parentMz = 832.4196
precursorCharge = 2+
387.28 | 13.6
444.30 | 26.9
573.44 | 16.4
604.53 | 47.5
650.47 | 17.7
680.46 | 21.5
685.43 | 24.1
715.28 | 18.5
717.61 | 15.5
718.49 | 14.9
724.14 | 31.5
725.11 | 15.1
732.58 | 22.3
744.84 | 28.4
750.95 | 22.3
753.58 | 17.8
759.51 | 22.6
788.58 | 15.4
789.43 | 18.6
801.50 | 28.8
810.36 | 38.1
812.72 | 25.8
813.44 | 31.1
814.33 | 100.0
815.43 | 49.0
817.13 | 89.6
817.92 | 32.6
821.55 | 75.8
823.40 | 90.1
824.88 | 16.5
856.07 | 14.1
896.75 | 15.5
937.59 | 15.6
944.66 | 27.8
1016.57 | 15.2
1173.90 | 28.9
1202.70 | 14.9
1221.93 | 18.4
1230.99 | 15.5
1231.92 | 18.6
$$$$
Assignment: SSTASGTQVLKC[Carbamidomethyl]PEAK (99%)
Mods: carbamidomethylation on C12
Formula: C68H118N20O26S
Theoretical neutral mass: 1662.8247 Da
Protein's organism: Mus musculus
Explained peaks: y4 (444.30), y5 (604.53), b14²⁺ (724.14), y6 (732.58), b9-H2O (801.50), precursor-H2O²⁺ (823.40), y8 (944.66), y10 (1173.90), b12-H2O (1202.70), y11 (1230.99)

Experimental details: Source organism: Mus musculus. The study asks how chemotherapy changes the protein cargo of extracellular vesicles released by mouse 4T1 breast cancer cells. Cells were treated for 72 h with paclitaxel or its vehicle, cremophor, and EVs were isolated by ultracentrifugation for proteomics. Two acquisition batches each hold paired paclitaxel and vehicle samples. Recorded for this sample: strain: 4T1; material: extracellular vesicles; treatment: paclitaxel; time: 72 h; medium: EV-depleted medium with 5% FBS. Instrument for these spectra: LTQ Orbitrap Elite. The fragment scans are low resolution (about ±0.5 m/z).